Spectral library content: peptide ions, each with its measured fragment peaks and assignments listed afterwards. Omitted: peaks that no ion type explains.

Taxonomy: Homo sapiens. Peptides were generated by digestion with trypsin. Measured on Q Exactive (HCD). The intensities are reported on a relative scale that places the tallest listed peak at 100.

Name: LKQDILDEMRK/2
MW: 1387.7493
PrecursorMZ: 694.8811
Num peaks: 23
129.102 100 y1-H2O
130.087 3 y1-NH3
147.112 5 y1
224.176 3 b2-H2O
225.159 3 b2-NH3
242.186 35 b2
357.173 4 int(QDI)
370.244 14 b3
434.254 12 y3
485.272 6 b4
563.292 26 y4
565.281 10 y9-H2O^2
565.780 13 y9-NH3^2
574.291 15 y9^2
638.341 14 y10^2
638.840 16 y10^2 13C
678.319 14 y5
791.412 25 y6
904.491 19 y7
1019.506 33 y8
1129.558 6 y9-H2O
1130.561 14 y9-NH3
1147.574 44 y9
How sure: 0.99

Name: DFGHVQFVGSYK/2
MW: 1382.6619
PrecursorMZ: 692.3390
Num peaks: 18
120.081 17 imm F
129.103 77 y1-H2O
130.086 34 y1-NH3
136.076 100 imm Y
147.112 60 y1
167.092 27 int(GH-CO)
195.087 64 int(GH)
235.107 36 a2
237.134 22 int(HV)
310.177 17 y2
397.210 20 y3
429.190 58 a4
454.227 37 y4
457.183 88 b4
556.248 22 b5
700.369 22 y6
828.425 28 y7
927.490 63 y8
How sure: 0.99